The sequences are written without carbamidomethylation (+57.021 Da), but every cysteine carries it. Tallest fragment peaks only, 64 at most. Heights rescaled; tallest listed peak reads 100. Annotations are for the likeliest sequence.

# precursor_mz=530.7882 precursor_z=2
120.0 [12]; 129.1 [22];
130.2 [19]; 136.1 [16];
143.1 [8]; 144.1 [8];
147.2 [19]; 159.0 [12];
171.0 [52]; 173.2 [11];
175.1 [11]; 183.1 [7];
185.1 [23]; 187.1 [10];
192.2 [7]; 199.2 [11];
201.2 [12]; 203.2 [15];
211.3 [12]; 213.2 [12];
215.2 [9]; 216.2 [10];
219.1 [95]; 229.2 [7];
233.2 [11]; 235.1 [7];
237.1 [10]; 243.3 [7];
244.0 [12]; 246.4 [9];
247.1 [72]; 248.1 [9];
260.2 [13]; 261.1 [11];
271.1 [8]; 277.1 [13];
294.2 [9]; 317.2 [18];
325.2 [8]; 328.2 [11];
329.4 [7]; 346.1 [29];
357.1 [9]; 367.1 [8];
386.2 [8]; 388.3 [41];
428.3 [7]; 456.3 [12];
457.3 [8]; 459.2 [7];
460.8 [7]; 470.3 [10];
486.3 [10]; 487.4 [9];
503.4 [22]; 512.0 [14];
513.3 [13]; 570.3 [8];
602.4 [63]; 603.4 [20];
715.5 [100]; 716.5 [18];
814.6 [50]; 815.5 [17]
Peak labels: 147.2 [y1 +K], 260.2 [y2 +L], 317.2 [y3 +G], 388.3 [y4 +A], 503.4 [y5 +D], 602.4 [y6 +V], 715.5 [y7 +L], 814.6 [y8 +V], 247.1 [b2 +DM], 346.1 [b3 +V], 459.2 [b4 +L], 129.1 [y1-H2O], 486.3 [y5-NH3], 229.2 [b2-H2O], 328.2 [b3-H2O], 219.1 [a2], 603.4 [y6 iso1], 716.5 [y7 iso1], 815.5 [y8 iso1]
Top candidate: DMVLVDAGLK
Confidence: 99%
Modified residues: none; Chemical formula: C46H81N11O15S; Error: -1.5 ppm

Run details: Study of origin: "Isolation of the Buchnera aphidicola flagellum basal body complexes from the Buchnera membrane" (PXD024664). Derived from Buchnera aphidicola str. APS (Acyrthosiphon pisum). Conditions of this sample: strain: APS (symbiont of Acyrthosiphon pisum); material: Buchnera cells isolated from pea aphids; host: Acyrthosiphon pisum line LSR1, 4th instar. Digested with trypsin. The instrument used was Orbitrap Fusion. Low-resolution MS/MS; allow 0.5 m/z on fragment masses.